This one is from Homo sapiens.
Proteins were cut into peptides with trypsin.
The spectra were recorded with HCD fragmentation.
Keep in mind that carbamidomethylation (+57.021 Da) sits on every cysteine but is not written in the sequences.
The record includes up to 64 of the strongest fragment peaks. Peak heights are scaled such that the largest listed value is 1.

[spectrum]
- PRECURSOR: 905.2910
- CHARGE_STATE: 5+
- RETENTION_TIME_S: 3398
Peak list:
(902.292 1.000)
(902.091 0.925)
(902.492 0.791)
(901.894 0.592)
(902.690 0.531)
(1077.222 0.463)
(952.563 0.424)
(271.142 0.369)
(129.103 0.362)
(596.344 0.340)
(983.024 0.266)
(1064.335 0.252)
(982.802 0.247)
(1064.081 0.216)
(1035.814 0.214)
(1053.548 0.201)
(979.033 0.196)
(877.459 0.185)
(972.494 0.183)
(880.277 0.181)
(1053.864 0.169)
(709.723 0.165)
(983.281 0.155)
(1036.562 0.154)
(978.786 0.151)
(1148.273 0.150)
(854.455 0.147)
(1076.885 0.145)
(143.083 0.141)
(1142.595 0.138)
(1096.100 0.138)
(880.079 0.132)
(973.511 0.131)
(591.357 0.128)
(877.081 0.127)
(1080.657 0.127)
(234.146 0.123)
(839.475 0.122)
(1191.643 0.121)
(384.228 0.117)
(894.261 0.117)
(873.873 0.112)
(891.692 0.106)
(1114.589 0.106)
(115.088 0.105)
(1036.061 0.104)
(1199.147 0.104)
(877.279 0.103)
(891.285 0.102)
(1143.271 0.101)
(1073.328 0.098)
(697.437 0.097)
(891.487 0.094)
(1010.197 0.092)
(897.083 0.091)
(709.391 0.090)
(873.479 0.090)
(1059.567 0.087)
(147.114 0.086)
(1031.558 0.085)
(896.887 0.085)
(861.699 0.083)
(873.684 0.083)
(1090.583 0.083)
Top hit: AAQILDRALKTLAELPEEYRDFYARRMVLHIQDKAYSK (prob. 0.90)
Mods: none; Precursor mass error: +5.1 ppm; Matched intensity: 56%; Backbone bonds with an ion: 15 of 37; Organism: Homo sapiens; Order not shown by the fragments: L5-A8, A13-E14, P16-Y19, R20-D21, F22-D33, K34-Y36
Interpreted peaks:
| m/z | ion |
|---|---|
| 115.088 | a2 |
| 129.103 | y1-H2O |
| 143.083 | b2 |
| 147.114 | y1 |
| 234.146 | y2 |
| 271.142 | b3 |
| 384.228 | b4 |
| 591.357 | b11++ |
| 596.344 | y5 |
| 709.391 | b19+++ |
| 709.723 | b19+++ isotope |
| 839.475 | b8 |
| 901.894 | parent-NH3^5 |
| 902.091 | parent-NH3^5 isotope |
| 902.292 | parent-NH3^5 2nd isotope |
| 902.492 | parent-NH3^5 3rd isotope |
| 952.563 | b9 |
| 972.494 | y23+++ |
| 1010.197 | y24+++ |
| 1076.885 | y26+++ |
| 1077.222 | y26+++ isotope |
| 1080.657 | b10 |
| 1114.589 | y27+++ |
| 1148.273 | y28+++ |
| 1199.147 | b21++ |